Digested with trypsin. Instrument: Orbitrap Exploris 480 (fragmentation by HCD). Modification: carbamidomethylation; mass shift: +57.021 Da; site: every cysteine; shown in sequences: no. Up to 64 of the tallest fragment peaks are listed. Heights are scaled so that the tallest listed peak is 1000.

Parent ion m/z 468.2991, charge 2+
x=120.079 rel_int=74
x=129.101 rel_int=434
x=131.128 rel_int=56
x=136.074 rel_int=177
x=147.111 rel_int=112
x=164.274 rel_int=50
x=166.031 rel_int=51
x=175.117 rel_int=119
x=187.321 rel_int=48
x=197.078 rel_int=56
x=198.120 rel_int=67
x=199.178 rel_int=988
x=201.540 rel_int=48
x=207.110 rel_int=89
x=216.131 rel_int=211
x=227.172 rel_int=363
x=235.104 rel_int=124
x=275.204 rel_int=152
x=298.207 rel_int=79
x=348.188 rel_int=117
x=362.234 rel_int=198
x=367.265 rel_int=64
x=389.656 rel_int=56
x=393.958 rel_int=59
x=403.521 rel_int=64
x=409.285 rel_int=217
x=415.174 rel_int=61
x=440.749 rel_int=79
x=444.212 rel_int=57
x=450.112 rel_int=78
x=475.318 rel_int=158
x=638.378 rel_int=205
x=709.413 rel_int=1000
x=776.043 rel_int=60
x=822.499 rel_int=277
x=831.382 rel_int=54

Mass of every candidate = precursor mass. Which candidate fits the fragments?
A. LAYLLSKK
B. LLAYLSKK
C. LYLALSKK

LLAYLSKK (B). b and y ions matched to peaks: 6 for A, 9 for B and 5 for C.

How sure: 99%
Annotation: 129.101: y1-18; 136.074: Imm-Y; 147.111: y1; 198.120: internal-SK-18; 199.178: a2; 207.110: internal-AY-28; 216.131: internal-SK; 227.172: b2; 235.104: internal-AY; 275.204: y2; 298.207: b3; 348.188: internal-LAY; 362.234: y3; 475.318: y4; 638.378: y5; 709.413: y6; 822.499: y7